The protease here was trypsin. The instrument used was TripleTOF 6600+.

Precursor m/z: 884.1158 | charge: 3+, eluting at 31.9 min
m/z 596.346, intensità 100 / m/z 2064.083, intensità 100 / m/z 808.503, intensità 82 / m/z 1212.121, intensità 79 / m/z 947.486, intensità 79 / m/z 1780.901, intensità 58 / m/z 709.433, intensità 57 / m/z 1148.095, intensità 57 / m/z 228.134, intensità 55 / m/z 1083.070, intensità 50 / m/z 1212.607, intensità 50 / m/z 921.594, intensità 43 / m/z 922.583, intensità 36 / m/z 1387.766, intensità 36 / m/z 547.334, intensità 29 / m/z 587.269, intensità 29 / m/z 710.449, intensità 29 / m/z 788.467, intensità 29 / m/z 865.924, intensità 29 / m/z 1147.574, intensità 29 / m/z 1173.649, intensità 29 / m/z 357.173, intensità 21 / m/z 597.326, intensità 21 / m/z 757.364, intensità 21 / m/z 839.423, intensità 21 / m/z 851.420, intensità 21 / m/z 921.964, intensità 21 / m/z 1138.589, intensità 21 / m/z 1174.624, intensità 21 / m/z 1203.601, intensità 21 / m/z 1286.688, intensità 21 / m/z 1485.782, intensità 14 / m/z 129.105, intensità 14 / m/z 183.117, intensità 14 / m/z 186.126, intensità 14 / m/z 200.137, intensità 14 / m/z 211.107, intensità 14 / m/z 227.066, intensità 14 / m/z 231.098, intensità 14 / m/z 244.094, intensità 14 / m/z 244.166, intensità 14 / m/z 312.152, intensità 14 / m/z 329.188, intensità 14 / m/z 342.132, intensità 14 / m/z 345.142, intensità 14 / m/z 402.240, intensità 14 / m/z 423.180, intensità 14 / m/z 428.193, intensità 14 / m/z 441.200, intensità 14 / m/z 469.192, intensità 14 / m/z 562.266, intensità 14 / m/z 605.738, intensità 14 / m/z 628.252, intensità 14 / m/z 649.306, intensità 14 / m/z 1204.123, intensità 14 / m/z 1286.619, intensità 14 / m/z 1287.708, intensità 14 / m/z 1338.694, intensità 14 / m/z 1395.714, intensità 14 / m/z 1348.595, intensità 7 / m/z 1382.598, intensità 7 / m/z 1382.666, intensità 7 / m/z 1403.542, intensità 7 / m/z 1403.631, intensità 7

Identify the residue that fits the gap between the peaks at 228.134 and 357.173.
The spacing of 129.039 matches glutamate (E), whose residue mass is 129.043.

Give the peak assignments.
200.14 a2, 211.11 b2-NH3, 228.13 b2, 231.10 internal ET, 244.09 internal NE, 244.17 y2, 329.19 a3, 357.17 b3, 469.19 b4-NH3, 547.33 y4, 587.27 b5, 757.36 b7, 788.47 y6, 947.49 y16++, 1083.07 y19++, 1138.59 y20-H2O++, 1147.57 y20++, 1173.65 y10, 1203.60 y21-NH3++, 1212.12 y21++, 1387.77 y12, 1485.78 y13-NH3, 1780.90 y15, 2064.08 y18

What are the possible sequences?
LNEETGLIDYDTLEANAQLFRPK
Posterior probability: 99%